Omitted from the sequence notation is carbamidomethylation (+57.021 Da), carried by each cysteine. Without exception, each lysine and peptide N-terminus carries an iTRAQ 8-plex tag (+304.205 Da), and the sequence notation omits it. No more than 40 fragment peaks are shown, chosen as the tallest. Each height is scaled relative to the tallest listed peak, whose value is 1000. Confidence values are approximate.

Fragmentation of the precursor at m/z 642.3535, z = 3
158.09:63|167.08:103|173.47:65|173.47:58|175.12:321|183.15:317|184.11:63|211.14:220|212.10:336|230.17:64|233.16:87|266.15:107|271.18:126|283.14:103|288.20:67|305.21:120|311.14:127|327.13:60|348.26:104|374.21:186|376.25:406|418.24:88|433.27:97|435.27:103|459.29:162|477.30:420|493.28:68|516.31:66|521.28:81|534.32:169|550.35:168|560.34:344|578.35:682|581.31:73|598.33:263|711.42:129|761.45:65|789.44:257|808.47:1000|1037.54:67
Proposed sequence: ATTPNVNDPIYFLR (confidence 0.99)
Molecular formula: C81[13C]7H137N22[15N]O25; Theoretical neutral mass: 1924.0361 Da; Error: +1.3 ppm; Share of listed intensity explained: 88%; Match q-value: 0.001; Protein: Sec sixty-one protein homolog (SSH1, P38353); Protein positions: 56-69; Order not fixed by the main ion series: P4-N5, N7-D8
Ions assigned:
158.09:63 = y1-NH3|167.08:103 = ?|173.47:65 = ?|173.47:58 = ?|175.12:321 = y1|183.15:317 = internal PI-CO|184.11:63 = internal PN-CO|211.14:220 = internal PI|212.10:336 = internal PN|230.17:64 = ?|233.16:87 = ?|266.15:107 = ?|271.18:126 = y2-NH3|283.14:103 = internal YF-CO|288.20:67 = y2|305.21:120 = cleaved tag|311.14:127 = internal YF|327.13:60 = internal NDP|348.26:104 = a1|374.21:186 = internal PIY|376.25:406 = b1|418.24:88 = y3-NH3|433.27:97 = ?|435.27:103 = y3|459.29:162 = b2-H2O|477.30:420 = b2|493.28:68 = ?|516.31:66 = ?|521.28:81 = internal PIYF|534.32:169 = ?|550.35:168 = a3|560.34:344 = b3-H2O|578.35:682 = b3|581.31:73 = y4-NH3|598.33:263 = y4|711.42:129 = y5|761.45:65 = a5|789.44:257 = b5|808.47:1000 = y6|1037.54:67 = y8

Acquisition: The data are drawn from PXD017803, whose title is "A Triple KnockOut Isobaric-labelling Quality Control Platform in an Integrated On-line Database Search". Taxon: Saccharomyces cerevisiae. Enzyme: trypsin. Fragmentation was done with HCD.